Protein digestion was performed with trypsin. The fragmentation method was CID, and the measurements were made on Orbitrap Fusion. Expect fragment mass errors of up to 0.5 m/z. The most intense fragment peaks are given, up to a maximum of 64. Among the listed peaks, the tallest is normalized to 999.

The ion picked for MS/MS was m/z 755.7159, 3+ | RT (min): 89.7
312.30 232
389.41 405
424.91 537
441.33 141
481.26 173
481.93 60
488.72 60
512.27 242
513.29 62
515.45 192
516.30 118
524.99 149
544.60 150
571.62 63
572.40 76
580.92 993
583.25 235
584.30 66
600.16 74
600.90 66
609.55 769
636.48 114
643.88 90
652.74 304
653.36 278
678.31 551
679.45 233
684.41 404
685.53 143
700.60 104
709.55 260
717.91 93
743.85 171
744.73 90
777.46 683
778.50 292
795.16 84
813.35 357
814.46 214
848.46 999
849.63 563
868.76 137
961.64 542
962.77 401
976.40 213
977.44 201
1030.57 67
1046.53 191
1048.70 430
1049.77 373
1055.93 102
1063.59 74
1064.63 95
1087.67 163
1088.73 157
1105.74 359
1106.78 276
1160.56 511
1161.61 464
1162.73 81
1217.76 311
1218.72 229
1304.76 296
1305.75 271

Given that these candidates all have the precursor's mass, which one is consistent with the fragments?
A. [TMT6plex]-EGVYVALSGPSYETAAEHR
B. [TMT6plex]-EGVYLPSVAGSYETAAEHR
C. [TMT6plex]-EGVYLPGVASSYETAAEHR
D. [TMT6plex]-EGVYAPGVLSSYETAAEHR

A

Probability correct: 99%
Peak annotations: {"y2": 312.30, "y3": 441.33, "y8++": 488.72, "y4": 512.27, "y4 isotope": 513.29, "b3": 515.45, "b9-H2O++": 544.60, "y10++": 580.92, "y5": 583.25, "y5 isotope": 584.30, "y11++": 609.55, "b11-H2O++ or y18+++": 636.48, "y12-H2O++": 643.88, "y12++": 652.74, "b4": 678.31, "b4 isotope": 679.45, "y6": 684.41, "y6 isotope": 685.53, "y13-H2O++": 700.60, "y13++": 709.55, "b12-H2O++": 717.91, "b5": 777.46, "b5 isotope": 778.50, "y7": 813.35, "y7 isotope": 814.46, "b6": 848.46, "b6 isotope": 849.63, "b15-H2O++": 868.76, "b7": 961.64, "b7 isotope": 962.77, "y8": 976.40, "b8-H2O": 1030.57, "b8": 1048.70, "y9": 1063.59, "b9-H2O": 1087.67, "b9": 1105.74, "b9 isotope": 1106.78, "y10": 1160.56, "y10 isotope": 1161.61, "y11": 1217.76, "y11 isotope": 1218.72, "y12": 1304.76, "y12 isotope": 1305.75}